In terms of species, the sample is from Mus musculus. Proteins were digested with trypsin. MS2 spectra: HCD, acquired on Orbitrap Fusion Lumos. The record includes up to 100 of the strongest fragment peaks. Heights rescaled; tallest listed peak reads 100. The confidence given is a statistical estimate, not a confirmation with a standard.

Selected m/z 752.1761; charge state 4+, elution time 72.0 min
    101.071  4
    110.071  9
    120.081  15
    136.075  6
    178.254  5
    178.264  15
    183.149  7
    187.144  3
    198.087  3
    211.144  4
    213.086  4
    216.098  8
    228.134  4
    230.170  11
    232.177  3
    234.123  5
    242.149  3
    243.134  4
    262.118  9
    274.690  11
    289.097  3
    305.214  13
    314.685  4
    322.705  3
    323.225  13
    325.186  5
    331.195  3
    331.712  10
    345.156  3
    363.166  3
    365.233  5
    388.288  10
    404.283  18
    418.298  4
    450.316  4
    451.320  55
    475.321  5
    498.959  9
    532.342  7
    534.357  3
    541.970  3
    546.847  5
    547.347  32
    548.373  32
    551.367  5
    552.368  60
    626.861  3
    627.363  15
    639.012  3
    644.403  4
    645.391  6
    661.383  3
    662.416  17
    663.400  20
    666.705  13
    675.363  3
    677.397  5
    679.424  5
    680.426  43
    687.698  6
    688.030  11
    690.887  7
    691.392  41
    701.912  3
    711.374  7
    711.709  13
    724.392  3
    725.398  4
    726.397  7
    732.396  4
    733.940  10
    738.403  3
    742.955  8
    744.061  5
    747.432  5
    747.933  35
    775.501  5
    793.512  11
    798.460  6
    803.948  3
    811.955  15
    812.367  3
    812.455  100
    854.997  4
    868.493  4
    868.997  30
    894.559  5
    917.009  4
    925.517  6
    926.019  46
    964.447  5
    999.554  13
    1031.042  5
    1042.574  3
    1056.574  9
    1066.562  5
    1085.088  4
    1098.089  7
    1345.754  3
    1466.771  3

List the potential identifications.
[+304.2071]-VQEK[+304.2071]C[+57.0215]QLEINFNTLQTK[+304.2071]
Match confidence: high, 99%
Other contenders: none

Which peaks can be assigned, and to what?
immonium Q (101.071); immonium F (120.081); int(NT-H2O) (198.087); int(NT) (216.098); int(IN) (228.134); int(NF-CO) (234.123); int(QL) (242.149); int(LE) (243.134); int(NF) (262.118); int(C[+57.0215]Q) (289.097); whole tag (305.214); y3-H2O(2+) (331.712); int(FNT-H2O) (345.156); int(FNT) (363.166); b1 (404.283); y1 (451.320); b2 (532.342); y2-H2O (534.357); b4(2+) (547.347); y2 (552.368); b5(2+) (627.363); b3 (661.383); y3-H2O (662.416); y3-NH3 (663.400); y3 (680.426); b6(2+) (691.392); b7(2+) (747.933); y4-H2O (775.501); y4 (793.512); b8-NH3(2+) (803.948); b8(2+) (812.455); b9(2+) (868.997); y5 (894.559); b10-H2O(2+) (917.009); b10(2+) (926.019); b11(2+) (999.554); b12(2+) (1056.574); b13-H2O(2+) (1098.089)

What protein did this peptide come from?
Alpha-actinin-1 (Actn1, Q7TPR4), residues 328 to 344; number of other genes with the same peptide: 3.

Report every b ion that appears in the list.
b1, b2, b3, b4, b5, b6, b7, b8, b9, b10, b11 and b12.

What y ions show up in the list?
y1, y2, y3, y4 and y5.

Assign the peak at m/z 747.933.
What appears at m/z 747.933 is b7(2+), namely the first 7 residues (VQEKCQL), charge 2+.